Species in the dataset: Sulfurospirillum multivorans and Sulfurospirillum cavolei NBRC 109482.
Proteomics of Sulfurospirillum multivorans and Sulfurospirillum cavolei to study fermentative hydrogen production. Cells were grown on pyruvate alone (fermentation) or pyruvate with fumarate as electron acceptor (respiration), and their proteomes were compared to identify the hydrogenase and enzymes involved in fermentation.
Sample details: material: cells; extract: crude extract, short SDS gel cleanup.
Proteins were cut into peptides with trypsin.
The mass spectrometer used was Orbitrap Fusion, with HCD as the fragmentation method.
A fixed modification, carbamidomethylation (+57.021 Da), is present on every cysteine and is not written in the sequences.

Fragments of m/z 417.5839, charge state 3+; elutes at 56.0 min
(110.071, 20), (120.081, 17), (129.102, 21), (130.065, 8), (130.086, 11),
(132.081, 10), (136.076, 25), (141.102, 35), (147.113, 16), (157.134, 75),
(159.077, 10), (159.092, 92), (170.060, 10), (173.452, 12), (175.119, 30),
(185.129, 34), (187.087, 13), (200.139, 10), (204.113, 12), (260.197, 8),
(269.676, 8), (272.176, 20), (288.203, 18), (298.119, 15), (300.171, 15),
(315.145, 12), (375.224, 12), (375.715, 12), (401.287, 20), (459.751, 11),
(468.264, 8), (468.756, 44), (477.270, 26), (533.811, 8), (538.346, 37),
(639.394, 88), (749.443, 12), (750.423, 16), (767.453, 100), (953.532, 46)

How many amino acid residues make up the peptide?
10 residues long.

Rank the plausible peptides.
IALWQTHLLR 99%

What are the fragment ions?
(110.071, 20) imm. H, (120.081, 17) unknown, (129.102, 21) unknown, (130.065, 8) unknown, (130.086, 11) unknown,
(132.081, 10) unknown, (136.076, 25) unknown, (141.102, 35) unknown, (147.113, 16) unknown, (157.134, 75) a(2),
(159.077, 10) unknown, (159.092, 92) imm. W, (170.060, 10) unknown, (173.452, 12) unknown, (175.119, 30) y(1),
(185.129, 34) b(2), (187.087, 13) unknown, (200.139, 10) unknown, (204.113, 12) unknown, (260.197, 8) unknown,
(269.676, 8) y(4)++, (272.176, 20) internal LW-CO, (288.203, 18) y(2), (298.119, 15) unknown, (300.171, 15) internal LW,
(315.145, 12) internal WQ, (375.224, 12) y(6)-H2O++, (375.715, 12) y(6)-NH3++, (401.287, 20) y(3), (459.751, 11) unknown,
(468.264, 8) y(7)-H2O++, (468.756, 44) y(7)-NH3++, (477.270, 26) y(7)++, (533.811, 8) y(8)++, (538.346, 37) y(4),
(639.394, 88) y(5), (749.443, 12) y(6)-H2O, (750.423, 16) y(6)-NH3, (767.453, 100) y(6), (953.532, 46) y(7)

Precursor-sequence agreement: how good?
Calculated m/z: 417.5838; error: +0.3 ppm.

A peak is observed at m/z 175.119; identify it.
m/z 175.119 = y(1); the last residue (R), charge 1+.

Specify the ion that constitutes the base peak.
m/z 767.453: y(6), the last 6 residues (QTHLLR), charge 1+.

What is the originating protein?
Allophanate hydrolase 2 subunit 2 (SMUL_2512, A0AA86AQ02, Sulfurospirillum multivorans), residues 88 to 97.